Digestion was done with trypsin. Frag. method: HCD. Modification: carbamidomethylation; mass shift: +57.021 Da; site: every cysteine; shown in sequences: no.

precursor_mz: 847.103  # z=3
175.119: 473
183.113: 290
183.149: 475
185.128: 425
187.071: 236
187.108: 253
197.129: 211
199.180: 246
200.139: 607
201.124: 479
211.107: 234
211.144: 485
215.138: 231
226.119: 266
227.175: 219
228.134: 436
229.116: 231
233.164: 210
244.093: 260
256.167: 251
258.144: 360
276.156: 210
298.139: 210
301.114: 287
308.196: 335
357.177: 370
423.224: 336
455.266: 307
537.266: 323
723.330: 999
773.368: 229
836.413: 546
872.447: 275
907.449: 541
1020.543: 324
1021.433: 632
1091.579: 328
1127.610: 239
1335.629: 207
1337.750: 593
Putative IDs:
1. SVKPPIFSCFGDIALAIGENFEK (90%)
PTMs: only the fixed ones; Explained intensity: 42%; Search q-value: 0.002; Residues the ladder does not order: S1-V2, K3-D12, G18-E19, E22-K23
Explained peaks:
187.108: b2
256.167: internal ALA
258.144: y2-H2O
276.156: y2
301.114: internal GEN
308.196: internal PPI
357.177: internal GDIA
423.224: y3
455.266: internal PPIF
537.266: y4
723.330: y6
836.413: y7
907.449: y8
1020.543: y9
1091.579: y10
1335.629: b12